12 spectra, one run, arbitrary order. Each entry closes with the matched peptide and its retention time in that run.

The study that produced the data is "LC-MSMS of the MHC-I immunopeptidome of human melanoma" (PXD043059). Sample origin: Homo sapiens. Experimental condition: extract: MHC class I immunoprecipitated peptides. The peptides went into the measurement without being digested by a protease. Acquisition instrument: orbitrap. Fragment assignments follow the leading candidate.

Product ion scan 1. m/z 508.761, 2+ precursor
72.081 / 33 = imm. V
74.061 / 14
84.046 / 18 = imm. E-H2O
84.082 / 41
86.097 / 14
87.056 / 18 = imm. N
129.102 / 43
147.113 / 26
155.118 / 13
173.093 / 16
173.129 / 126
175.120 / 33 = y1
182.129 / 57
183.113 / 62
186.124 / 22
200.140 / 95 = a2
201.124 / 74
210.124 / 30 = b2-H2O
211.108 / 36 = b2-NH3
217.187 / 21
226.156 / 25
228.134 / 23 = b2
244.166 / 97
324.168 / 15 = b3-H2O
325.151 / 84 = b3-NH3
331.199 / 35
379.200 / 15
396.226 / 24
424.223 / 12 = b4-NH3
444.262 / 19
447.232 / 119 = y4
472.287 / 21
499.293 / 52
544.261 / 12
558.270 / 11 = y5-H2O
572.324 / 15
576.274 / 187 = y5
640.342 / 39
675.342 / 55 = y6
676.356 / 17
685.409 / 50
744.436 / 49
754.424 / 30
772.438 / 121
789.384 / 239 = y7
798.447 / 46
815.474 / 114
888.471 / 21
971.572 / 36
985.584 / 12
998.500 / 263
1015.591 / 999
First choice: QVNVEGQSR, firm
Elution time: 22.1 minutes

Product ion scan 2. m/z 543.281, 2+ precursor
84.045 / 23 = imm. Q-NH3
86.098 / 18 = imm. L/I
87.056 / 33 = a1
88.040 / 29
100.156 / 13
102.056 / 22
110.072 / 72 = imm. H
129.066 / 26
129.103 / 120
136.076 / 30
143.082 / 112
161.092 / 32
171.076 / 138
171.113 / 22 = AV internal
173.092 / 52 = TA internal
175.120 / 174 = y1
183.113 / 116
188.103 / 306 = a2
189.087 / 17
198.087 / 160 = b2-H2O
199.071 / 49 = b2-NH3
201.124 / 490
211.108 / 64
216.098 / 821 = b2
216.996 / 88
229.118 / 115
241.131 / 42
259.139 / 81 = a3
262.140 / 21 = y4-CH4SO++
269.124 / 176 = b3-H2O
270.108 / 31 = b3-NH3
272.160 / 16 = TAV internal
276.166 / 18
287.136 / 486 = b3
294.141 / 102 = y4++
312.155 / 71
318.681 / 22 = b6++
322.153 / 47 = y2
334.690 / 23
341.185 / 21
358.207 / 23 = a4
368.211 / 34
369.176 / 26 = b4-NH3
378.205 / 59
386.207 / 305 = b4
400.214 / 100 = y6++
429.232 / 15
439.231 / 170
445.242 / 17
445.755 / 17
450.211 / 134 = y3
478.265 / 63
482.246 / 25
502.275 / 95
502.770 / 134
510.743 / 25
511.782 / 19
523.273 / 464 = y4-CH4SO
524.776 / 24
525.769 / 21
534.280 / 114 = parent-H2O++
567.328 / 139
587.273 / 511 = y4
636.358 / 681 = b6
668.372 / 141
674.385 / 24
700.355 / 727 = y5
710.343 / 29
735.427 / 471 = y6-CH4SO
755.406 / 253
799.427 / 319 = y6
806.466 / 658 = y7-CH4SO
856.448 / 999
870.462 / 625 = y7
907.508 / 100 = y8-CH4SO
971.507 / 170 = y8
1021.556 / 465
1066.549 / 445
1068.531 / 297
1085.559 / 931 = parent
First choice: NTAVLHQM[+15.9949]R, firm
Probable co-eluting peptide: EVTSTKYTR/2 at m/z 542.79, with b2 229.118, y2 276.166, y3 439.231, y4 567.328, y5 668.372, y6 755.406, y7 856.448
Elution time: 20.3 minutes

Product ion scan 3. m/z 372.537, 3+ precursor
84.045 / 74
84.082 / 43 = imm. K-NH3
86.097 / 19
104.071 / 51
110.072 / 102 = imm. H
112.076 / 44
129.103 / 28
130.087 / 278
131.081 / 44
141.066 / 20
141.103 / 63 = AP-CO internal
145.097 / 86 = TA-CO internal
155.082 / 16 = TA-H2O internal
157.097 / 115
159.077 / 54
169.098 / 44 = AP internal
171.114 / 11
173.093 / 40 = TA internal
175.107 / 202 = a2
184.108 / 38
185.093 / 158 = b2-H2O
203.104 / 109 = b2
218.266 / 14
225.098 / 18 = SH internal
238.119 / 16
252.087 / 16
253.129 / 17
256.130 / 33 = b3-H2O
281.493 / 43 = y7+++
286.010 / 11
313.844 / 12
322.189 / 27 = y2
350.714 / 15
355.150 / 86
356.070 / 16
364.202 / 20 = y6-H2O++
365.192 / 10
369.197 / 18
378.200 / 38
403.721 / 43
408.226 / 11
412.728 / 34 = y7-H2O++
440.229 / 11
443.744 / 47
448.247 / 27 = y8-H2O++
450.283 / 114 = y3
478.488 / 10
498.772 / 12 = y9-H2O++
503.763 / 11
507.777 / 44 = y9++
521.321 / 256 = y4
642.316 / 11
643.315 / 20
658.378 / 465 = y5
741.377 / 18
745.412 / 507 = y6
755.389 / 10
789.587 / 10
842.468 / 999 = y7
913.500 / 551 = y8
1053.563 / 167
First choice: TTAPSHAKFR, firm
Elution time: 18.6 minutes

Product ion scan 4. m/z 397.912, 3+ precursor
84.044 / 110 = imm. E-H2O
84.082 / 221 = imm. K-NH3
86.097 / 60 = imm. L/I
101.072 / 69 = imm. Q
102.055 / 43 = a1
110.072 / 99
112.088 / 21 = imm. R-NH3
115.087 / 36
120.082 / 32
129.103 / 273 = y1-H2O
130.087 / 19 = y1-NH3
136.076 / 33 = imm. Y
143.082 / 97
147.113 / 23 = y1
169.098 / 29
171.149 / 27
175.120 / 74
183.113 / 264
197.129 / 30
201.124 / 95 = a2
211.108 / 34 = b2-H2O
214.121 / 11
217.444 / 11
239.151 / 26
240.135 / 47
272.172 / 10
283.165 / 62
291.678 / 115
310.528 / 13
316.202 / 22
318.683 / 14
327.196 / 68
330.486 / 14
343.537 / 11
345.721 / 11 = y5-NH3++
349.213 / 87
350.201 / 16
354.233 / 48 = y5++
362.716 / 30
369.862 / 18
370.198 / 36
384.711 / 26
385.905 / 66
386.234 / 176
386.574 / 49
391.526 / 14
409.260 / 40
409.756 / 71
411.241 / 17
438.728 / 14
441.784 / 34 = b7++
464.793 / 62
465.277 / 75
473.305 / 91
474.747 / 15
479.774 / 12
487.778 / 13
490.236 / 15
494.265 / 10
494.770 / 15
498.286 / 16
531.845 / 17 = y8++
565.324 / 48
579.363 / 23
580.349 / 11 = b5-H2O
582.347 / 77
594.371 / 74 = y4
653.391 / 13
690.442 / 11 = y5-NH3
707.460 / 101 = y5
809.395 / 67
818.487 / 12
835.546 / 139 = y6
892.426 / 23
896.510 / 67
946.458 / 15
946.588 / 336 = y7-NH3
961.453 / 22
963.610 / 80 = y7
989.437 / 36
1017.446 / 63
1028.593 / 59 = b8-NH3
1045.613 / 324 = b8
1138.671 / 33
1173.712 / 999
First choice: EVQKLKRYK, firm
Elution time: 15.4 minutes

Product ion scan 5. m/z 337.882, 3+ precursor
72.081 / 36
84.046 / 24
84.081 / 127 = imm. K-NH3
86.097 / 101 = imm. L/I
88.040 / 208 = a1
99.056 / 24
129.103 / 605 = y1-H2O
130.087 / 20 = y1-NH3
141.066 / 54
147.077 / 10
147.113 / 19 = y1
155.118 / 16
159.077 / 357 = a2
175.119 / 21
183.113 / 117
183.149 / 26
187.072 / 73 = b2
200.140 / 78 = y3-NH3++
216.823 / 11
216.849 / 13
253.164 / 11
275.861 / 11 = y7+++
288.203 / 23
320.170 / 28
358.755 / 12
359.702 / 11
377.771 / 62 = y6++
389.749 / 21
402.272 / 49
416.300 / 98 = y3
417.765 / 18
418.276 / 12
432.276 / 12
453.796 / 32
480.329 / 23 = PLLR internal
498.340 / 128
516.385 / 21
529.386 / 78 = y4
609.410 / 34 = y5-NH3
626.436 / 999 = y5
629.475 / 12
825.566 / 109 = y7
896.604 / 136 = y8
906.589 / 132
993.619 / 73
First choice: DAAKPLLRK, firm
Elution time: 23.9 minutes

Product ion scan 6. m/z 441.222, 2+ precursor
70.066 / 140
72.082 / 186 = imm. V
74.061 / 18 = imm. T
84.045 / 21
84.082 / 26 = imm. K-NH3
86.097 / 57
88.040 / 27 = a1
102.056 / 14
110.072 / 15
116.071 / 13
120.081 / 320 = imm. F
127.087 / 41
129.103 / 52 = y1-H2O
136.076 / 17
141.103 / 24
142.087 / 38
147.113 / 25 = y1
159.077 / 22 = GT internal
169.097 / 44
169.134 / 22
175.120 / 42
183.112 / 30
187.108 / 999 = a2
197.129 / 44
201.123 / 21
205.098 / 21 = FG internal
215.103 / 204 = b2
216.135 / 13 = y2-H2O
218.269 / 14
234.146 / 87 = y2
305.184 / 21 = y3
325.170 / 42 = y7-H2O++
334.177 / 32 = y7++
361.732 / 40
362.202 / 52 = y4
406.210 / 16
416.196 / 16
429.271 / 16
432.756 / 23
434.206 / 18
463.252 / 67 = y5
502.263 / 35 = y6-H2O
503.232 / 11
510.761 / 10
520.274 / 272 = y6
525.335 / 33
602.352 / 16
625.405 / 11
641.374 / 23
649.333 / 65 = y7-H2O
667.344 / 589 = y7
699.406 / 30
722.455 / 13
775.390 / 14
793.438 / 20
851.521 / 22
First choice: DVFGTGASK, firm
Elution time: 38.4 minutes

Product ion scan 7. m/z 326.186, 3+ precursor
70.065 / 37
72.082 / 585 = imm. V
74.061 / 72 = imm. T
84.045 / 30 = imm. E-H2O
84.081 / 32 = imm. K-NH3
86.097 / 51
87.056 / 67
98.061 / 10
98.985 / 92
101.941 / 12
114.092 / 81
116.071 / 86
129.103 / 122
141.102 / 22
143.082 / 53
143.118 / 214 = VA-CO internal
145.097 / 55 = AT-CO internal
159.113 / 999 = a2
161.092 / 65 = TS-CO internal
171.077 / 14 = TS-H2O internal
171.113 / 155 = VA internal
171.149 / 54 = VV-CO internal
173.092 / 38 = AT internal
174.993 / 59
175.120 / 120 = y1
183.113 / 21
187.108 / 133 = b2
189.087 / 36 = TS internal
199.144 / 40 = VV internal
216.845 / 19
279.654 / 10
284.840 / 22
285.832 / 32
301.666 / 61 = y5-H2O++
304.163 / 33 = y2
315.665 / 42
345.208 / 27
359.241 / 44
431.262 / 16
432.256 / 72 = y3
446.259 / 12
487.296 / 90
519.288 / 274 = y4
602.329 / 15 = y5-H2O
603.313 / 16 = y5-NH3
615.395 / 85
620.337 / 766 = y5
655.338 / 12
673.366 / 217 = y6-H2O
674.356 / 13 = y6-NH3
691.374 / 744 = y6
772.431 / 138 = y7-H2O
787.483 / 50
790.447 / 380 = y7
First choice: SVVATSKER, firm
Elution time: 15.7 minutes

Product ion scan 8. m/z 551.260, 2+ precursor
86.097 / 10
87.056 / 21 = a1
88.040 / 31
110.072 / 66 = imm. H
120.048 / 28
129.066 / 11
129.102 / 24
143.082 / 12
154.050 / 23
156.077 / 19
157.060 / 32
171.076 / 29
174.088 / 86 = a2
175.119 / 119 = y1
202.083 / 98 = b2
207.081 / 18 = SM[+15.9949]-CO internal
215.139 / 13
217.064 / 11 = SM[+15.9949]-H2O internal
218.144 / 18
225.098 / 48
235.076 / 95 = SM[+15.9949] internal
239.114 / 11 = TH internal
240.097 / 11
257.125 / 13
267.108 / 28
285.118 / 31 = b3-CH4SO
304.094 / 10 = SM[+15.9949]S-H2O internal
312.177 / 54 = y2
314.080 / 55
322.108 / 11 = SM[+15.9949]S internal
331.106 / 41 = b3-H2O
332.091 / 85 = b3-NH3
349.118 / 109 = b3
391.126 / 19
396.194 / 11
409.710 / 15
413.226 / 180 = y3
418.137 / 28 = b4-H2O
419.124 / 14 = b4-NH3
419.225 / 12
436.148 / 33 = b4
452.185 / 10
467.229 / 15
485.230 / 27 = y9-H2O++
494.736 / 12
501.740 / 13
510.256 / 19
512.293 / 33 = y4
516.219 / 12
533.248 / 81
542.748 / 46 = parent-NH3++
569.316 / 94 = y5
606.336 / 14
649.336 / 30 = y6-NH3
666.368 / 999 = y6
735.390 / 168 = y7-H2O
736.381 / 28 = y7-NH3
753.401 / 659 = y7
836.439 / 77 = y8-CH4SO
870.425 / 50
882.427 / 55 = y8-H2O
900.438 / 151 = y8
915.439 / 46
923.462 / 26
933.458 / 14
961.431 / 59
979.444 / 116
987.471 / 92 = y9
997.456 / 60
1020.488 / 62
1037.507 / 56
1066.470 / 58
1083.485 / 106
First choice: NSM[+15.9949]SPGVTHR, firm
Elution time: 15.3 minutes

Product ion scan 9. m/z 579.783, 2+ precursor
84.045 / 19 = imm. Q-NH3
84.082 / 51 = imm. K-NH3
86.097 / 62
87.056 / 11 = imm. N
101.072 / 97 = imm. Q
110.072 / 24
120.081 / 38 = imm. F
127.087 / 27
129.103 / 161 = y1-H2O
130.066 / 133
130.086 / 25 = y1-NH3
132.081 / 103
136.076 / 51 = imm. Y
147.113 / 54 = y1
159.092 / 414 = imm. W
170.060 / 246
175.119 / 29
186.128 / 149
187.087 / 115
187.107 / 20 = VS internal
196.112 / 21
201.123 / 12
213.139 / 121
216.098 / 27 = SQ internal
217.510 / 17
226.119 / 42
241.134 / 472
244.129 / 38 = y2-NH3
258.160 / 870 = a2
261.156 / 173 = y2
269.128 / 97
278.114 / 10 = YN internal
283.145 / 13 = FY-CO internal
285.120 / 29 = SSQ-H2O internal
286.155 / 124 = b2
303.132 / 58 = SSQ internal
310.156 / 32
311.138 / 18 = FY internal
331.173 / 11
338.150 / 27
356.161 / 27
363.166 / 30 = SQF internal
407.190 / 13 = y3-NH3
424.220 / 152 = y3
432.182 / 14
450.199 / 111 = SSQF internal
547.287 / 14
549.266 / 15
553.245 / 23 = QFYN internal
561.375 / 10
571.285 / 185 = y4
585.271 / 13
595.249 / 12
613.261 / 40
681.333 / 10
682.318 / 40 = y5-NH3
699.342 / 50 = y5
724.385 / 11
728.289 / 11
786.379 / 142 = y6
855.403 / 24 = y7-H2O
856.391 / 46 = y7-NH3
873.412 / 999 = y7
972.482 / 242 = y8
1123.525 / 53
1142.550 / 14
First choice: WVSSQFYNK, firm
Elution time: 52.6 minutes

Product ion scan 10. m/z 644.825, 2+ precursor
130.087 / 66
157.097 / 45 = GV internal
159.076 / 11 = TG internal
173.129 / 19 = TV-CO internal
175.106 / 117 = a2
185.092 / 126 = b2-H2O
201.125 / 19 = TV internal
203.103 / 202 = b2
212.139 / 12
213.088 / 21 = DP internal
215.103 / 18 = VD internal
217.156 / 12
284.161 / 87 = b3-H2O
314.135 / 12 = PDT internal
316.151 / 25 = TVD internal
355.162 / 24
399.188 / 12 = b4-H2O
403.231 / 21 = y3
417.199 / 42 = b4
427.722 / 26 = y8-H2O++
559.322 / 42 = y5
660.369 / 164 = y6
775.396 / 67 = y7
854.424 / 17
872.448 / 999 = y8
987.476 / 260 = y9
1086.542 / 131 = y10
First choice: TTVDPDTGVIDR, firm
Elution time: 47.1 minutes

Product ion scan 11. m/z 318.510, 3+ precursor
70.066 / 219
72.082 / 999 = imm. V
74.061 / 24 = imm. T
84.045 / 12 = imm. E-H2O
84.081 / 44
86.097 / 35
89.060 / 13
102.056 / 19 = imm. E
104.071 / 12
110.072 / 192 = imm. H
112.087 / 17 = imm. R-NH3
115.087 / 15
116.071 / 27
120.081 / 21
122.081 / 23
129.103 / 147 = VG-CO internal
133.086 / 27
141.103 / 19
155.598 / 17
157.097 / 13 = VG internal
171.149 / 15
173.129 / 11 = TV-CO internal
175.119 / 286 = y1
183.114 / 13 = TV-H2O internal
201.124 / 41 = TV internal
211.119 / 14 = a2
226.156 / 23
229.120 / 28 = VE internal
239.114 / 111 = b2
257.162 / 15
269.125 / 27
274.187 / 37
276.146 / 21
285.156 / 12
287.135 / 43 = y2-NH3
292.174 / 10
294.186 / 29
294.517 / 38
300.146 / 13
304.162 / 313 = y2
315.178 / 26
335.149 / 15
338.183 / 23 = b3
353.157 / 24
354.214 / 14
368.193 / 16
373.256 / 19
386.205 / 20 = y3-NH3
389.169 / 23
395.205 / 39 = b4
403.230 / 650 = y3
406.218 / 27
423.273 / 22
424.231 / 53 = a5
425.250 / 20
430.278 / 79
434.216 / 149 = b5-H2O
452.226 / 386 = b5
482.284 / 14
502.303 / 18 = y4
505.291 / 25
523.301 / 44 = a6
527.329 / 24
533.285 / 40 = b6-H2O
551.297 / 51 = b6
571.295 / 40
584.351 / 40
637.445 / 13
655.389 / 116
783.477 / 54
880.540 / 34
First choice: HTVGGVVER, firm
Probable co-eluting peptide: APKAGPGVVR/3 at m/z 317.86, with y2 274.187, y3 373.256, b5 425.250, y4 430.278, y5 527.329, y6 584.351, y7 655.389, y9 880.540
Elution time: 23.2 minutes

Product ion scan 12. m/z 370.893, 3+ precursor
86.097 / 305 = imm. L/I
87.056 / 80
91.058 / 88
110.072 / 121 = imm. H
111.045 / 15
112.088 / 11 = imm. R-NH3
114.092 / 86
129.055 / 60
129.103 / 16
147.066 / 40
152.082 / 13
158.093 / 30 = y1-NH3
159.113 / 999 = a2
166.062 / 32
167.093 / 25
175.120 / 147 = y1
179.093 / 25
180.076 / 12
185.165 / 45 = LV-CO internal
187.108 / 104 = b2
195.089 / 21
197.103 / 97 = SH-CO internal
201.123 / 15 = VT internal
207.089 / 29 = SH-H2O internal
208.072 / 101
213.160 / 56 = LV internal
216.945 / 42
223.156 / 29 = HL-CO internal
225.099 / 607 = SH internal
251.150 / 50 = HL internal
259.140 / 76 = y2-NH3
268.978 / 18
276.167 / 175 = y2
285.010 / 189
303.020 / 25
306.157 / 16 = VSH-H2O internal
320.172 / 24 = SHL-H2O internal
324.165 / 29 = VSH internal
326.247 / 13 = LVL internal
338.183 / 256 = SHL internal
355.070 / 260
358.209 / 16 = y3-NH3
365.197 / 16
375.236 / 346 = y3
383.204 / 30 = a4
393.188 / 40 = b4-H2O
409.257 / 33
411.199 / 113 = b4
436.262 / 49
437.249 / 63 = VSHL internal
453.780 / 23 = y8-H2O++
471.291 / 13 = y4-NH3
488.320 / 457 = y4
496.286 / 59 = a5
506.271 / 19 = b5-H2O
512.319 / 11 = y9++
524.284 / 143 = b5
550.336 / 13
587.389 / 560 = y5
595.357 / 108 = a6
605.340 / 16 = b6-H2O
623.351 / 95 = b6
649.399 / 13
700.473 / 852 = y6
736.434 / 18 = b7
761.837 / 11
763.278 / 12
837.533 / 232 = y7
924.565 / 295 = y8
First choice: SVSHLVLVTR, firm
Elution time: 49.6 minutes